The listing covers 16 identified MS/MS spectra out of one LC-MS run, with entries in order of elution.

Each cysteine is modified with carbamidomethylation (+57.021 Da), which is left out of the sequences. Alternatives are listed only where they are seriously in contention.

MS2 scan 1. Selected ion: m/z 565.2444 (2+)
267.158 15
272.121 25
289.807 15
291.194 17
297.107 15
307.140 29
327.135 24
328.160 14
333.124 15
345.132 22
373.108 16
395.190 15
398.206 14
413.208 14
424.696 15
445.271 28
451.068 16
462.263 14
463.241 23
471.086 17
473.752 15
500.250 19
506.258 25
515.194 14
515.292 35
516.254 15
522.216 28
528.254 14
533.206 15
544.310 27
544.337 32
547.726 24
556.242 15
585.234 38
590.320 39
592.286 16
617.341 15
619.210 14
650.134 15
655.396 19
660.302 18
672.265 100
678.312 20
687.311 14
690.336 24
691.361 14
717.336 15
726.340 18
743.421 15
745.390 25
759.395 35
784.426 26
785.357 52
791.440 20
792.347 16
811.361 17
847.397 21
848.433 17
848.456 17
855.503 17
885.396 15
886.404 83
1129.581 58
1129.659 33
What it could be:
  DQTISYDCK	confident
Precursor mass error: -1.3 ppm
Peak assignments:
y2	307.140
b3-18	327.135
parent-18(2+)	556.242
y4	585.234
y5	672.265
y6	785.357
y7	886.404

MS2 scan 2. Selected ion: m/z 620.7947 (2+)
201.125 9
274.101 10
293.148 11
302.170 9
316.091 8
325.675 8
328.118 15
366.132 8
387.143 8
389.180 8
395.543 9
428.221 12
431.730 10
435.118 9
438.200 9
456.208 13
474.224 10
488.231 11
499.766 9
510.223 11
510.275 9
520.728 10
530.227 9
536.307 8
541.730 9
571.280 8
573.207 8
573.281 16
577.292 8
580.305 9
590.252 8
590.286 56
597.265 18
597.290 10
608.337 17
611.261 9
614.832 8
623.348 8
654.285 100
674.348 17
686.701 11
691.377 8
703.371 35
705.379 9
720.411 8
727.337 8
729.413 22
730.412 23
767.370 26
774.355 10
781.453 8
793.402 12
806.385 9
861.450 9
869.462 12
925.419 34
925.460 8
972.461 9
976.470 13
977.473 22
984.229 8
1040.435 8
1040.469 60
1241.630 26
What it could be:
  SIDGTIGTSM(+15.99)SR	fairly confident
Precursor mass error: -1.3 ppm
Peak assignments:
b2	201.125
internal DGT	274.101
b5-18	456.208
b5	474.224
y10(2+)	520.728
y6-64	590.286
y5	597.265
y6	654.285
y7-64	703.371
y7	767.370
y10-64	976.470
y10	1040.469

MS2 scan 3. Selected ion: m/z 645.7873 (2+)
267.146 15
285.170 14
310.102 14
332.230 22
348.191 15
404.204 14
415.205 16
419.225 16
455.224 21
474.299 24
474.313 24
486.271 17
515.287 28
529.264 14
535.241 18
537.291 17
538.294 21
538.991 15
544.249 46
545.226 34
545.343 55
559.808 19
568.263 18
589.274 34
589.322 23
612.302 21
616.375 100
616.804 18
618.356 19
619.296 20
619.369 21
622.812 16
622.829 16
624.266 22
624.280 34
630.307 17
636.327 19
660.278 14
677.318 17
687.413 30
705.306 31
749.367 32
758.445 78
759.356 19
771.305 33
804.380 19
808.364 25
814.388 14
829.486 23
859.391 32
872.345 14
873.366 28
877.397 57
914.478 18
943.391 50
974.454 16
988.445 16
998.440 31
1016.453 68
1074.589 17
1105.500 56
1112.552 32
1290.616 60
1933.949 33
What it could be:
  SFLATM(+15.99)M(+15.99)SQDK	fairly confident
Precursor mass error: -2.4 ppm
Peak assignments:
b3	348.191
b4	419.225
y5	624.266
y6	771.305
y7	872.345
y8	943.391

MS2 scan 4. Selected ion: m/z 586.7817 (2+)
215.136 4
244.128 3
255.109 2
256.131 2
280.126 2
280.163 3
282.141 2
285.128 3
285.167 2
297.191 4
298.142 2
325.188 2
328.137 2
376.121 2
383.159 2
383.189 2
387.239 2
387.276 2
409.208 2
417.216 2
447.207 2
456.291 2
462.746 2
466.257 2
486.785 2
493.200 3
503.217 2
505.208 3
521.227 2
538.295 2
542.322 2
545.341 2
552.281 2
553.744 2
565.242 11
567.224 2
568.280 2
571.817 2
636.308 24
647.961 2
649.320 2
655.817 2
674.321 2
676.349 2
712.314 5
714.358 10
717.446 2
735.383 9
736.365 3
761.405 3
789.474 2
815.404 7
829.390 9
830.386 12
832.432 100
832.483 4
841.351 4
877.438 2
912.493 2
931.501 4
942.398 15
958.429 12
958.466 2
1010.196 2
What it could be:
  TLEDFTYQR	fairly confident
Precursor mass error: -1.8 ppm
Peak assignments:
b2	215.136
y2-18	285.167
y5	714.358
y6	829.390
y7	958.429

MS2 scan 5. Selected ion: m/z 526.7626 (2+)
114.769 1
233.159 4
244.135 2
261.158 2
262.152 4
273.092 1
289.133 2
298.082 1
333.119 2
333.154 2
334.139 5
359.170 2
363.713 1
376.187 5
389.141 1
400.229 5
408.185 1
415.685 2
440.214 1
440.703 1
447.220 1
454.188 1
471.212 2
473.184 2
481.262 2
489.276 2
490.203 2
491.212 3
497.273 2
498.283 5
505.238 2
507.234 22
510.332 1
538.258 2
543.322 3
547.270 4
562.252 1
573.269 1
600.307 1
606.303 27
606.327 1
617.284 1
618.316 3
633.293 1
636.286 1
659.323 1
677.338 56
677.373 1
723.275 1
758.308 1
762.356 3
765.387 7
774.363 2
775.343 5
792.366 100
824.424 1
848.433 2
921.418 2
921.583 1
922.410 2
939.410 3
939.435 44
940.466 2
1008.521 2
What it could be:
  IFDAVMNSR	confident
Precursor mass error: -1.3 ppm
Peak assignments:
b2	261.158
y2	262.152
internal FDA	334.139
y3-17	359.170
b3	376.187
b4	447.220
y4-17	490.203
y4	507.234
y5	606.303
b6-18	659.323
b6	677.338
y7-17	775.343
y7	792.366
y8-18	921.418
y8-17	922.410
y8	939.435

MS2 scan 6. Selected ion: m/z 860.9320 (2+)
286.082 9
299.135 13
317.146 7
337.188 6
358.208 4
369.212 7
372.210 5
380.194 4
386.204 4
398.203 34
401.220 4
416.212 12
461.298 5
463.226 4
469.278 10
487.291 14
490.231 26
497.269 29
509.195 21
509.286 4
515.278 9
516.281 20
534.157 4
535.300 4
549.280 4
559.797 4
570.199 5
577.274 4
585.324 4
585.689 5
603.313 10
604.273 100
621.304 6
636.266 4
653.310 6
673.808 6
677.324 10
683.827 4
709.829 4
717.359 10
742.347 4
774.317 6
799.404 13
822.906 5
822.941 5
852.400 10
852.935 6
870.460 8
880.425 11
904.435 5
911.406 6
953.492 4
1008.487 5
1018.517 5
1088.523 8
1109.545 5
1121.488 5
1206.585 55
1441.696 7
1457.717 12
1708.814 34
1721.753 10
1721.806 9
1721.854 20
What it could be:
  VTGGTVPTQYIPACEK	fairly confident
Precursor mass error: -0.4 ppm
Peak assignments:
internal TGGT	317.146
b5-18	398.203
b5	416.212
a6	487.291
internal PTQY	490.231
b6-18	497.269
b6	515.278
internal PTQYI	603.313
y5	604.273
y6	717.359
y7	880.425
y8	1008.487
y9	1109.545
y10	1206.585

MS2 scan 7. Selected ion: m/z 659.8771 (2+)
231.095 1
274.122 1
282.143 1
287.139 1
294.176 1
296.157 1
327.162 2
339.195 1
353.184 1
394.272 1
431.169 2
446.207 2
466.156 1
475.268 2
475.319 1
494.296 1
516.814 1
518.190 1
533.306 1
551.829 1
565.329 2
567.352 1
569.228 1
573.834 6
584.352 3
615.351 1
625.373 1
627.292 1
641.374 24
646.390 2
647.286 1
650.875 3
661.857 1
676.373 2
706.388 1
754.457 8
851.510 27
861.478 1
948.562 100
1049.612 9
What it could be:
  ATPTPPIGPALGAR	confident
Precursor mass error: -0.6 ppm
Peak assignments:
b4-18	353.184
internal PPIGPA	533.306
y12(2+)	573.834
y6	584.352
y13-18(2+)	615.351
y7	641.374
parent-18(2+)	650.875
y8	754.457
y9	851.510
y10	948.562
y11	1049.612

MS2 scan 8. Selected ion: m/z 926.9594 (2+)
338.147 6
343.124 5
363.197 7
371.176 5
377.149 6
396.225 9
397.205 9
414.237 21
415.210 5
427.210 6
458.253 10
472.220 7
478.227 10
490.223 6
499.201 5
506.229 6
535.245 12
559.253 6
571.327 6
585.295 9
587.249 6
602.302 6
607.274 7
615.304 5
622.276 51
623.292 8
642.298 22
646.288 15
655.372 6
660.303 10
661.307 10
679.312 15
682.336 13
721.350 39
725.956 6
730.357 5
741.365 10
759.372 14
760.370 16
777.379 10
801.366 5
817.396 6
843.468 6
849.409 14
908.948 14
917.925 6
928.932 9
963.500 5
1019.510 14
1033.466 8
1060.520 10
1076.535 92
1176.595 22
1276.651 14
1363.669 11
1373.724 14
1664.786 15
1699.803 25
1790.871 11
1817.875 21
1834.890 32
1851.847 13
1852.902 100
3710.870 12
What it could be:
  LGTSMSTVGGLQVSGDTSR	confident
Precursor mass error: +2.5 ppm
Peak assignments:
y3	363.197
internal GTSM	377.149
b5-18	472.220
y4	478.227
b5	490.223
y5	535.245
b6-18	559.253
y6	622.276
b7-18	660.303
y14(2+)	682.336
y7	721.350
b8-18	759.372
b8	777.379
y8	849.409
y10	1019.510
y11	1076.535
y13	1276.651
y14	1363.669
y17-18	1664.786
parent	1852.902

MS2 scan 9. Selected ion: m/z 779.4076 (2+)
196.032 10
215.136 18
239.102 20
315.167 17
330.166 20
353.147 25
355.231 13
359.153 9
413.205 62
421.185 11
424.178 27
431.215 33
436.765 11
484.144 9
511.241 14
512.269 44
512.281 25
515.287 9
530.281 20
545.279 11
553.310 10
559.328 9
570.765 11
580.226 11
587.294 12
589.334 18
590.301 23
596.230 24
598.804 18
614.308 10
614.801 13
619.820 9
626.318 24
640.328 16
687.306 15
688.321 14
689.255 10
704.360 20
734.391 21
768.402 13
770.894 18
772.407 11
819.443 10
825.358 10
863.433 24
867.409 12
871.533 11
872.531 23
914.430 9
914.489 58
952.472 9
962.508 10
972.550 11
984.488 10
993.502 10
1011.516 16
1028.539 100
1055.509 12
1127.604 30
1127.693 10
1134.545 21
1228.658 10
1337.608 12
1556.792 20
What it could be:
  TDITVNPIDSNLQK	fairly confident
Precursor mass error: -2.5 ppm
Peak assignments:
internal TVN	315.167
b3	330.166
b4-18	413.205
b4	431.215
b5-18	512.269
b5	530.281
y5	589.334
b6-18	626.318
internal PIDSNL	640.328
y6	704.360
parent-17(2+)	770.894
y8	914.489
b9-17	952.472
y9-17	1011.516
y9	1028.539
y10	1127.604
y11	1228.658

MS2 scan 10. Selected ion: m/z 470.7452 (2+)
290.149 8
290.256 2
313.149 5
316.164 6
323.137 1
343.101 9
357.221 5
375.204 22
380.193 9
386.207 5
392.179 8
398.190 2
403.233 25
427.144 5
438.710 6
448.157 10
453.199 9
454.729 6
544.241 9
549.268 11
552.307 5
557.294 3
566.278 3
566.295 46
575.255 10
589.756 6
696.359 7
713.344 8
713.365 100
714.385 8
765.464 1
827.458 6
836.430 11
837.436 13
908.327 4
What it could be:
  NLFYLDR	confident
Precursor mass error: -5.9 ppm
Peak assignments:
y2	290.149
b3	375.204
y3-17	386.207
y3	403.233
y4-17	549.268
y4	566.295
y5	713.365

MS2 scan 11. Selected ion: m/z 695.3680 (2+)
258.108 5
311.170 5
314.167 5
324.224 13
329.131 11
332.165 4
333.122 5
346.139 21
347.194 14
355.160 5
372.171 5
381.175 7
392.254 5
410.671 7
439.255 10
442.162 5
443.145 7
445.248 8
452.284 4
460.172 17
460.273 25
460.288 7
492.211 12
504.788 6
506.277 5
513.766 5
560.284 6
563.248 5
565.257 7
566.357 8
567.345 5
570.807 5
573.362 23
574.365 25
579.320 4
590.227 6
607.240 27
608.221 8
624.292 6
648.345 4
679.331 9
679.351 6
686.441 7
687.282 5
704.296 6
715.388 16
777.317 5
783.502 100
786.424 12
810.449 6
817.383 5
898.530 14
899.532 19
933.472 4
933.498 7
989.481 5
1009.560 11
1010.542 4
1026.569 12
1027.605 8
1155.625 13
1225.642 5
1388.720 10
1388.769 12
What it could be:
  FSEQDPILIEAK	confident
Precursor mass error: +1.9 ppm
Peak assignments:
internal EQ	258.108
b3-18	346.139
y3	347.194
y7(2+)	392.254
internal DPIL	439.255
internal SEQD	460.172
y4	460.273
b4	492.211
y9-18(2+)	504.788
internal PILIE	566.357
y5	573.362
b5	607.240
y6	686.441
b6	704.296
y7	783.502
b7	817.383
y8	898.530
y9-17	1009.560
y10	1155.625
y11-17	1225.642

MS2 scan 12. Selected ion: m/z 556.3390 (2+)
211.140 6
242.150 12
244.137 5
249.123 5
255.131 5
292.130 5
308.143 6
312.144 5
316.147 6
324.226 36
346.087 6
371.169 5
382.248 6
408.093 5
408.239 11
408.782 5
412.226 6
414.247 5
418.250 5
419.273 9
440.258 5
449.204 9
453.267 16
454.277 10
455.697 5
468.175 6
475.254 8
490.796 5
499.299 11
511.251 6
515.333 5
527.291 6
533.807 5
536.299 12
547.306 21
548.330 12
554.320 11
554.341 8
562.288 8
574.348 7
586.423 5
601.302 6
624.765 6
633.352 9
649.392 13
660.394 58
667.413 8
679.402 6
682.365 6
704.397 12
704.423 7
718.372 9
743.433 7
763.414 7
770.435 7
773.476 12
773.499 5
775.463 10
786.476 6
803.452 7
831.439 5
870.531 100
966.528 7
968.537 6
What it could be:
  LQPLLETIGK	fairly confident
Precursor mass error: -1.3 ppm
Peak assignments:
b2	242.150
internal PLL	324.226
y9-18(2+)	490.796
y5	547.306
internal PLLET	554.320
y6	660.394
y7	773.476
y8	870.531

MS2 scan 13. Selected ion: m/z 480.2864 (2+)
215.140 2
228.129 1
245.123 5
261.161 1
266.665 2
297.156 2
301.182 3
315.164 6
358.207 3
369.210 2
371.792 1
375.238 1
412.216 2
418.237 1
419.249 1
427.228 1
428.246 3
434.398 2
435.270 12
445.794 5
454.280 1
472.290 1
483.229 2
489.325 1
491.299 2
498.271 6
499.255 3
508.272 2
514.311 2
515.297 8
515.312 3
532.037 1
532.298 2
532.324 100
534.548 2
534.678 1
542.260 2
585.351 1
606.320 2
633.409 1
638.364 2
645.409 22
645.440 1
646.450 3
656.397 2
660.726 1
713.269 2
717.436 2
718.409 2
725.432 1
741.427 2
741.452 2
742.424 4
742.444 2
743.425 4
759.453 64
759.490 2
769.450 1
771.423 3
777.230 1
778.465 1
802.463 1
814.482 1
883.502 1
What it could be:
  SLNLPFLR	confident
Precursor mass error: -1.8 ppm
Peak assignments:
internal FL	261.161
y4(2+)	266.665
b3-18	297.156
b3	315.164
y3-17	418.237
b4	428.246
y3	435.270
b5-17	508.272
y4-18	514.311
y4-17	515.297
y4	532.324
y5	645.409
y6-17	742.424
y6	759.453

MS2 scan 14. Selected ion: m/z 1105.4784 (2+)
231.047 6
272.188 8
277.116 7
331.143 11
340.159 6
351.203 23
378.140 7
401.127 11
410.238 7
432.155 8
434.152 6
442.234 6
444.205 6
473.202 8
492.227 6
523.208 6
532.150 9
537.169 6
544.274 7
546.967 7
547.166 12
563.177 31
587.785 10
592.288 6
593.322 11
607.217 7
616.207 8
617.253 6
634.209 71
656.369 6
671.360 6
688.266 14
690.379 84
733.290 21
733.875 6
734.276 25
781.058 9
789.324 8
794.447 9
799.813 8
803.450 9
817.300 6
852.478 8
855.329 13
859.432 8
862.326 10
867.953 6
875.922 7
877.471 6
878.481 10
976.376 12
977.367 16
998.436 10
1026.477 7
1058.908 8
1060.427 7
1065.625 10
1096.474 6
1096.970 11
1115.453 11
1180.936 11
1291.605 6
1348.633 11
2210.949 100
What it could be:
  SDCEAAVEGGPCTWPEIFGK	fairly confident
Precursor mass error: -1.5 ppm
Peak assignments:
y3	351.203
internal CEAA	432.155
internal PEIFG	544.274
b5	563.177
y5	593.322
b6-18	616.207
b6	634.209
y6	690.379
b7	733.290
y7-17	859.432
b8	862.326
b10	976.376
parent-18(2+)	1096.474
parent-17(2+)	1096.970
y11	1291.605
y12	1348.633

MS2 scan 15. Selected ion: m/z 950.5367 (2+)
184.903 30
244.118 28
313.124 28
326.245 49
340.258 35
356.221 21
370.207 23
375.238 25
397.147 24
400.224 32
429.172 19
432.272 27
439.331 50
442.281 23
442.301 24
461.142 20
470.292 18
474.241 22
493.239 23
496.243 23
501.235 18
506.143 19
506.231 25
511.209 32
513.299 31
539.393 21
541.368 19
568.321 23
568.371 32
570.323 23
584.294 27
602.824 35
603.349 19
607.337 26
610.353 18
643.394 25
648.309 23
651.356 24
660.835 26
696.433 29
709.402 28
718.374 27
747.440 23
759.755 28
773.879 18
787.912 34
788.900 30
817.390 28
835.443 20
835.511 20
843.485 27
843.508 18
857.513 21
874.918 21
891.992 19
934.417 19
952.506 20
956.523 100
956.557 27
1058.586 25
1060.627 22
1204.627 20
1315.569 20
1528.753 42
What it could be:
  VLLLEQFTPENQLSLR	fairly confident
Precursor mass error: +6.5 ppm
Peak assignments:
b3	326.245
internal LLE	356.221
y3	375.238
b4	439.331
internal QFTP	474.241
internal EQFT	506.231
b5	568.371
y10(2+)	602.824
b6	696.433
y13(2+)	787.912
y14-18(2+)	835.443
b7	843.508
y15-18(2+)	891.992
y8	956.523
y10	1204.627

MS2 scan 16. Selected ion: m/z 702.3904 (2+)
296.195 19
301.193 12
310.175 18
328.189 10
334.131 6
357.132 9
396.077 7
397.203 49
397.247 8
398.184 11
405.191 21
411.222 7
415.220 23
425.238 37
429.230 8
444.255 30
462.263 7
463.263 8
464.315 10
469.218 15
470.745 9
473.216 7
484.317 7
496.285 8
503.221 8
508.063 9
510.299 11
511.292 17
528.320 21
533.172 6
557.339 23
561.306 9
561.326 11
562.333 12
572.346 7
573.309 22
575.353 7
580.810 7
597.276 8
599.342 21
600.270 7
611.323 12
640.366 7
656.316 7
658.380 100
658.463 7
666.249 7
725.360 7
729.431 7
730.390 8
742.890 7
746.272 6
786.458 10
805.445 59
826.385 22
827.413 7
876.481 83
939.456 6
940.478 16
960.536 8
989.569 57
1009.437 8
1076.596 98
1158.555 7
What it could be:
  DVISLAFPVLDSK	confident
Precursor mass error: -3.2 ppm
Peak assignments:
b3-18	310.175
b3	328.189
b4-18	397.203
b4	415.220
internal PVLD	425.238
y4	462.263
b5-18	510.299
y5	561.326
b6	599.342
y6-18	640.366
y6	658.380
y7	805.445
y8	876.481
y9	989.569
y10	1076.596

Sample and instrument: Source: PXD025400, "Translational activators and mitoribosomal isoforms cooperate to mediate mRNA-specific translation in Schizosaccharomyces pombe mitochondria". The sample was obtained from Schizosaccharomyces pombe 927. The protein sample was treated with trypsin for digestion. MS used: timsTOF Pro.